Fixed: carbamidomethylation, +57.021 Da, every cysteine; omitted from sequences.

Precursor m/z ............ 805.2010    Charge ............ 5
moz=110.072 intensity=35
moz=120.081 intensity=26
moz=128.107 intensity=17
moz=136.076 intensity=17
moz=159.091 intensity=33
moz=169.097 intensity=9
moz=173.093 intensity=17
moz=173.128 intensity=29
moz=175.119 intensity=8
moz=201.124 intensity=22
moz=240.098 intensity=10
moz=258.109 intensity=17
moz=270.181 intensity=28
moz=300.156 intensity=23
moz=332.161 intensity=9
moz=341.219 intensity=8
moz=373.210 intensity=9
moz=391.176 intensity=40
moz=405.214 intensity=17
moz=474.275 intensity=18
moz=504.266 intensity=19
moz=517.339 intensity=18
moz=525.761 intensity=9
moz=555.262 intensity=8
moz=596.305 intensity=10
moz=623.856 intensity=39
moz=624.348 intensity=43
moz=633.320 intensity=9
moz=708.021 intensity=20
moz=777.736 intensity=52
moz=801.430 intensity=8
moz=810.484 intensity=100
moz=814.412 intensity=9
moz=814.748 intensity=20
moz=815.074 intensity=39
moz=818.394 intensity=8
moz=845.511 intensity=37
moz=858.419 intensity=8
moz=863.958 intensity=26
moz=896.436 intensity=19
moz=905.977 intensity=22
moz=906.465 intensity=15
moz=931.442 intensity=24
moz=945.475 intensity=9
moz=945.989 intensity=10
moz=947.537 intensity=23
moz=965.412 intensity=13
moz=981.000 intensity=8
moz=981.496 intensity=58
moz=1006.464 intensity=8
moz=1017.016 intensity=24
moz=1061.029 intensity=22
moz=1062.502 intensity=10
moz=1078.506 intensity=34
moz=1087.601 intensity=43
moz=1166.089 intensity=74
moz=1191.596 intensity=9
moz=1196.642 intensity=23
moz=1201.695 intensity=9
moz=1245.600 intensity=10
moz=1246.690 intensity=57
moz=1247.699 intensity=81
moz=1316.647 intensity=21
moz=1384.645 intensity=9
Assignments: 175.119 [y1], 810.484 [y7], 947.537 [y8], 474.275 [y8^2], 1246.690 [y10], 623.856 [y10^2], 863.958 [y14^2], 945.475 [y15^2], 981.000 [y16^2], 1061.029 [y17^2], 1166.089 [y19^2], 777.736 [y19^3], 201.124 [b2], 965.412 [b9], 1078.506 [b10], 1191.596 [b11], 596.305 [b11^2], 1245.600 [b33^3], 173.128 [a2], 173.093 [internal-AT], 240.098 [internal-EQ-H2O], 258.109 [internal-EQ], 110.072 [imm(H)], 136.076 [imm(Y)], 159.091 [imm(W)], 1247.699 [y10+i]
Proposed peptide: VTGEGDDKYLIATAEQPLCAYHLDDWIHPSQLPLR
Match confidence: probable
Chemical formula: C180H273N47O56S | Calculated monoisotopic mass: 4020.9680 Da | Bond coverage: 14 of 34 | Protein match: serine--tRNA ligase (A0A3Q7EPA9) | Protein positions: 1369-1403 | Observed mass: 4020.969 Da | Residues whose order the peaks leave open: V1-T2, G3-Y9, A12-Q16, P17-L18, H22-D25, W26-I27, P29-P33

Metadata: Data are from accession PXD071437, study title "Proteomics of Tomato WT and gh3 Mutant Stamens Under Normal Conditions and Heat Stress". The specimen is from Solanum lycopersicum. Recorded for this sample: strain: Micro-Tom; material: stamens from 10 mm floral buds. Digestion: trypsin. The measurements were made on Q Exactive.